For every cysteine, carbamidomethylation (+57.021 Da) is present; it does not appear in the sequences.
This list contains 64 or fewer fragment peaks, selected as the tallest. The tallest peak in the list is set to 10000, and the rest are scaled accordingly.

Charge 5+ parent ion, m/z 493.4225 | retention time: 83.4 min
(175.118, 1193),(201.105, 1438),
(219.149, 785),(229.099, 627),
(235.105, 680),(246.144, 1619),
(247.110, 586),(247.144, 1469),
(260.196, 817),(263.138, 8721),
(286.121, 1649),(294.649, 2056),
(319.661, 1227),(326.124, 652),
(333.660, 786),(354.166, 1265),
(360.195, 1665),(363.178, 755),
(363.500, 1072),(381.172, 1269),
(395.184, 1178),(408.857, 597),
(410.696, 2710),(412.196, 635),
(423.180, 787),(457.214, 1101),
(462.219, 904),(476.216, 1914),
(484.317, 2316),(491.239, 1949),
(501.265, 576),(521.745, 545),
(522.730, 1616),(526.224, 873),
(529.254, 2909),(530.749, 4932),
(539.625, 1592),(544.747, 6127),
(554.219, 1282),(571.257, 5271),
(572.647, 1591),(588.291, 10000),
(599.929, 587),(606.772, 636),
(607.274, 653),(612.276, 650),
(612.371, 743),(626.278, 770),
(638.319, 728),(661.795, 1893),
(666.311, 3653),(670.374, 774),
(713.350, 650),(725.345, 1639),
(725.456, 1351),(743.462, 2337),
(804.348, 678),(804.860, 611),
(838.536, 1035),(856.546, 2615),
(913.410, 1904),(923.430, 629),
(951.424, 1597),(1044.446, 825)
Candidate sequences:
  RPSMGHPGMHYAPMGMHPMGQR 99%
Molecular formula: C103H159N35O26S5
Calculated mass: 2462.0799 Da
Explained intensity: 60%
Bonds covered: 15 of 21
From protein: Pre-mRNA-processing factor 40 homolog A (PRPF40A, O75400)
Location: 53-74
Order not shown by the fragments: R1-G5, P7-G8, G20-Q21
Marked peaks: 175.118 -> y1, 201.105 -> internal-PM-CO, 229.099 -> internal-PM, 235.105 -> internal-YA, 286.121 -> internal-PGM, 294.649 -> y5²⁺, 326.124 -> internal-MGH, 333.660 -> b6²⁺, 360.195 -> y3, 363.178 -> y6²⁺, 363.500 -> b10³⁺, 381.172 -> y10³⁺, 410.696 -> b8²⁺, 423.180 -> internal-MGHP, 457.214 -> y8²⁺, 476.216 -> b9²⁺, 491.239 -> y4, 522.730 -> y9²⁺, 529.254 -> b5, 544.747 -> b10²⁺, 554.219 -> internal-PMGMH, 571.257 -> y10²⁺, 588.291 -> y5, 599.929 -> y16³⁺, 606.772 -> y11²⁺, 607.274 -> y11²⁺+i, 626.278 -> b11²⁺, 638.319 -> a6, 661.795 -> b12²⁺, 666.311 -> b6, 725.345 -> y6, 804.348 -> b15²⁺, 913.410 -> y8, 923.430 -> a9, 951.424 -> b9, 1044.446 -> y9

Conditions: Organism(s): Homo sapiens. Conditions of this sample: strain: K562; treatment: none (nuclear proteome); extract: nuclear extract, FASP digest; method: label-free, SAX fractionation; fraction: SAX pH 11. The enzyme used for digestion was trypsin. Fragmentation = HCD.